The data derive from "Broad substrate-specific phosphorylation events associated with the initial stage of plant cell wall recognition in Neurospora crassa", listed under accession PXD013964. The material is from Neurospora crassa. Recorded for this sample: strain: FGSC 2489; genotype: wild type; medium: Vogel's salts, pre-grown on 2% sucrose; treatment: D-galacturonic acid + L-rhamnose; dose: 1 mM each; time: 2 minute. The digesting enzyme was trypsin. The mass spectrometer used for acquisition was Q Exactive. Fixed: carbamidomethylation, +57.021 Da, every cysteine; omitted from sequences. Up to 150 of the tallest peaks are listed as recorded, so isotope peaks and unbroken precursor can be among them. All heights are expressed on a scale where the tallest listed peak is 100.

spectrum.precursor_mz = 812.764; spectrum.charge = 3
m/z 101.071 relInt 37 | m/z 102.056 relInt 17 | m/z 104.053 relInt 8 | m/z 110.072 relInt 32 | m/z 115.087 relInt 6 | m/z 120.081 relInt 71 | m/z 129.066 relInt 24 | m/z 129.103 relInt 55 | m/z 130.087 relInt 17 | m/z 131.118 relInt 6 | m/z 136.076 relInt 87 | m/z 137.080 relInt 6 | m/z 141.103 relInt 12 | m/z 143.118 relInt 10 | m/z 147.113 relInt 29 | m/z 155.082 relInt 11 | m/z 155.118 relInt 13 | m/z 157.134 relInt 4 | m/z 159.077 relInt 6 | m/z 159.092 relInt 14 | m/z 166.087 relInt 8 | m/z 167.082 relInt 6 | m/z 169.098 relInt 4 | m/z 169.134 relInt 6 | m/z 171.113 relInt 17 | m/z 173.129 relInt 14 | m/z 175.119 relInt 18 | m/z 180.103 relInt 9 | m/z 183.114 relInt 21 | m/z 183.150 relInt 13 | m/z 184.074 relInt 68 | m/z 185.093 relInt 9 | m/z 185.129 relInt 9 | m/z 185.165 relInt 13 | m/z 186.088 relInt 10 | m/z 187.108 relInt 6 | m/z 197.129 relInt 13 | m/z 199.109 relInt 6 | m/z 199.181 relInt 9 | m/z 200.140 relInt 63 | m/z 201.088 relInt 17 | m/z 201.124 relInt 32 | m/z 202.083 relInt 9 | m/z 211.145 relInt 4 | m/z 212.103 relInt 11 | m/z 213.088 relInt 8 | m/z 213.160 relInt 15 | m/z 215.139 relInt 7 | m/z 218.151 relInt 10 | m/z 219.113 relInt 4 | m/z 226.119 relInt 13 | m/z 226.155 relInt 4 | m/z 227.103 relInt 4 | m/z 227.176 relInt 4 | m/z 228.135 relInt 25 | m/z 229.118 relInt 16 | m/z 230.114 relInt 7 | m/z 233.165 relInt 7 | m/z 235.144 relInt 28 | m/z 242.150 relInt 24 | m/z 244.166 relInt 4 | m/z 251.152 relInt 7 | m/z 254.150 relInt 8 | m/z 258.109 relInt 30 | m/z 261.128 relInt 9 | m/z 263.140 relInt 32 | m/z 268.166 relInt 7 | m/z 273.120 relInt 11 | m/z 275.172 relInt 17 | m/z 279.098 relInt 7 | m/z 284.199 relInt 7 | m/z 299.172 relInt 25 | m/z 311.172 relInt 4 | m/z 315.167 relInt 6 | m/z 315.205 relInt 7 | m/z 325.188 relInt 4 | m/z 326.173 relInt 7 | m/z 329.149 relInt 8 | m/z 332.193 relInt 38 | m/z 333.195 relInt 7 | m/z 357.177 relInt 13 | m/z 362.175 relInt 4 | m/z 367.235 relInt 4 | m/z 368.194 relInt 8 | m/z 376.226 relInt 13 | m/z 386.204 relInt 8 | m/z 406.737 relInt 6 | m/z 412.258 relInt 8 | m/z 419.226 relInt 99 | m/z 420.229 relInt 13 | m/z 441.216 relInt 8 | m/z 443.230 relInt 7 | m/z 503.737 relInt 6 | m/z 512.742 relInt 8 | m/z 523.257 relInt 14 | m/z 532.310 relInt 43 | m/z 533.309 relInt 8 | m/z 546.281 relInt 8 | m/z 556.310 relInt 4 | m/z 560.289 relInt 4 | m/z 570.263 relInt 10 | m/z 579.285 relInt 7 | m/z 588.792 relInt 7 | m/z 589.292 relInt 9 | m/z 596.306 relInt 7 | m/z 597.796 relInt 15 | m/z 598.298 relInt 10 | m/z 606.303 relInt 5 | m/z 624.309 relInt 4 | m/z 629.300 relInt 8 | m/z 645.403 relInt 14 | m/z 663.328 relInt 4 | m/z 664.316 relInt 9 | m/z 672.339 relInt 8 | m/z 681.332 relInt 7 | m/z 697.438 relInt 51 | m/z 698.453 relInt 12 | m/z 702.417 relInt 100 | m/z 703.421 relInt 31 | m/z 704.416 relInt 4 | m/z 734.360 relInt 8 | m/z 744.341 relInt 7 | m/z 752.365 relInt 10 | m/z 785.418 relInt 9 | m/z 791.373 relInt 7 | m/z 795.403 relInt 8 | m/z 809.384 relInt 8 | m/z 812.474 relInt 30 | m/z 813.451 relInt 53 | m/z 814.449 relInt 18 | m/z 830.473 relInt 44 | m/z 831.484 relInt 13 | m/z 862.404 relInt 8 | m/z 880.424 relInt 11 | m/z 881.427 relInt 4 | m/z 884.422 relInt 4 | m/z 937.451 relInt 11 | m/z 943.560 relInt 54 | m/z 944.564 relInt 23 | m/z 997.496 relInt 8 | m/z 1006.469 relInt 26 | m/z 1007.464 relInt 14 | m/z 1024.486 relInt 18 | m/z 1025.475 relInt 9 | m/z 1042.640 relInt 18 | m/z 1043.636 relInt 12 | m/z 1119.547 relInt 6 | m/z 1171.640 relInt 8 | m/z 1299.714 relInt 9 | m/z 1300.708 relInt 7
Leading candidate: YVLM[Oxidation]TGAGAGSIGAEVLQGLISGGAK
Certainty: very high, 99%
PTMs: oxidation on M4; Formula: C106H178N28O35S; Monoisotopic mass: 2435.2730 Da; Share of listed intensity explained: 65%; Cleavages seen: 22 of 25; From protein: Fatty acid synthase subunit alpha (cel-1, V5IMT9); Location: 648-673; Measured neutral mass: 2435.270 Da; Order taken from the database: Y1-V2, G13-E15
Fragment matches: imm. Q 101.071, imm. E 102.056, imm. M 104.053, int GA 129.066, y1-H2O 129.103, y1-NH3 130.087, imm. Y 136.076, imm. Y iso1 137.080, int IG-CO 143.118, y1 147.113, int TG 159.077, int IG 171.113, int SGG-H2O 184.074, int VL-CO 185.165, int QG 186.088, int LI-CO 199.181, y2-H2O 200.140, int AE 201.088, y2-NH3 201.124, int SGG 202.083, int TGA-H2O 212.103, int VL 213.160, y2 218.151, int LI 227.176, int EV 229.118, int TGA 230.114, a2 235.144, int LQ 242.150, int GAE 258.109, int LM[Oxidation] 261.128, b2 263.140, int GAGS 273.120, y3 275.172, int GLI 284.199, int LQG 299.172, y4-NH3 315.167, y4 332.193, y4 iso1 333.195, int GAEV 357.177, int LM[Oxidation]T 362.175, b3 376.226, y9-H2O^2+ 406.737, int LQGL 412.258, y5 419.226, y5 iso1 420.229, b4 523.257, y6 532.310, y6 iso1 533.309, b5-H2O 606.303, b5 624.309, y7 645.403, b6-H2O 663.328, b6 681.332, y8 702.417, y8 iso1 703.421, b7-H2O 734.360, b7 752.365, b8-H2O 791.373, b8 809.384, y9 830.473, y9 iso1 831.484, b9-H2O 862.404, b9 880.424, b9 iso1 881.427, b10 937.451, y10 943.560, y10 iso1 944.564, b11-H2O 1006.469, b11-H2O iso1 1007.464, b11 1024.486, y11 1042.640, y11 iso1 1043.636, b12-H2O 1119.547, y14 1299.714, y14 iso1 1300.708